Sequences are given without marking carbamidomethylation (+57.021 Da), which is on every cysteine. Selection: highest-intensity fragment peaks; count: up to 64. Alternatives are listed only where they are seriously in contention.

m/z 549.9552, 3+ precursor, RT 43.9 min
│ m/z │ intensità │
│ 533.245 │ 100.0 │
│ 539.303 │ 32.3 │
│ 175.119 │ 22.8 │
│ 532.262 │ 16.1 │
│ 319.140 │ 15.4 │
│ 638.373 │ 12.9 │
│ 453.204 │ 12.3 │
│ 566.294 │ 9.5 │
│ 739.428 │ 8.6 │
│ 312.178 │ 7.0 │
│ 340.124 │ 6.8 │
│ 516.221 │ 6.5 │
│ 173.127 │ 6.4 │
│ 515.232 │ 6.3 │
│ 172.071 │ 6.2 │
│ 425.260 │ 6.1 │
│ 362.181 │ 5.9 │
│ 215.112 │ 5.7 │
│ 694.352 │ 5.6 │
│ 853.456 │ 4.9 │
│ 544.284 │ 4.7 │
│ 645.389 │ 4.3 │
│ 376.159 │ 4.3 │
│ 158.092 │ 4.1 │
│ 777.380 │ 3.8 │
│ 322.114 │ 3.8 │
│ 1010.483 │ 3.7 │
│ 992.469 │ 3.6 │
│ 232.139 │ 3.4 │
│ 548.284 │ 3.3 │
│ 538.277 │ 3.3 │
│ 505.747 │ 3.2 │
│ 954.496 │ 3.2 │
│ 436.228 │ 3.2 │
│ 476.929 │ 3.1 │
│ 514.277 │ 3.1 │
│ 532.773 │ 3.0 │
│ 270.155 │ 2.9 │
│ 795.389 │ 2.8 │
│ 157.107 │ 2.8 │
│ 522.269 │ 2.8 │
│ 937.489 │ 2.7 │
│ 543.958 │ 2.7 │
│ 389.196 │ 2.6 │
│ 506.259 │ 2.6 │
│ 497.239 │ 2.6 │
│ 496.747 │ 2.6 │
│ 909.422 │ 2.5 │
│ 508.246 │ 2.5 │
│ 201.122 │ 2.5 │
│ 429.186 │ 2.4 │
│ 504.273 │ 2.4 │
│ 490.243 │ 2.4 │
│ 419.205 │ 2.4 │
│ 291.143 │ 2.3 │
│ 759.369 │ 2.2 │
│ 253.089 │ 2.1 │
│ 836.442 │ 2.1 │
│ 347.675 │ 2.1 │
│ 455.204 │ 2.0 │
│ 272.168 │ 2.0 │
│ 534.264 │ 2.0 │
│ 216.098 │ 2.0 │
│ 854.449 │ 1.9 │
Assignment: SDHLIQTNTVNLHR 99%
Error: -3.1 ppm
Share of listed intensity explained: 48%
Bonds covered: 11 of 13
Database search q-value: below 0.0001
Protein: small monomeric GTPase (Rab9a, G3I185)
Order not fixed by the main ion series: S1-H3
Peak annotations: 157.107 y1-H2O; 158.092 y1-NH3; 173.127 internal-TV-CO; 175.119 y1; 201.122 internal-TV; 216.098 internal-TN; 270.155 y4²⁺; 312.178 y2; 322.114 b3-H2O; 340.124 b3; 347.675 b6²⁺; 389.196 b7-H2O²⁺; 425.260 y3; 453.204 b4; 496.747 b9-H2O²⁺; 497.239 b9-NH3²⁺; 505.747 b9²⁺; 522.269 y4-NH3; 539.303 y4; 543.958 prec-H2O³⁺; 544.284 prec-NH3³⁺; 548.284 b5-H2O; 566.294 b5; 638.373 y5; 694.352 b6; 739.428 y6; 777.380 b7-H2O; 795.389 b7; 836.442 y7-NH3; 853.456 y7; 937.489 y8-NH3; 954.496 y8; 992.469 b9-H2O; 1010.483 b9

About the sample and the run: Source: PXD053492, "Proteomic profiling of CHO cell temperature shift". Species: Cricetulus griseus. Recorded for this sample: strain: CHO-K1 (monoclonal antibody producing); material: cells; medium: SFM-II; treatment: temperature shift to 31 °C. Cleaved with trypsin. These are HCD spectra acquired on Orbitrap Eclipse.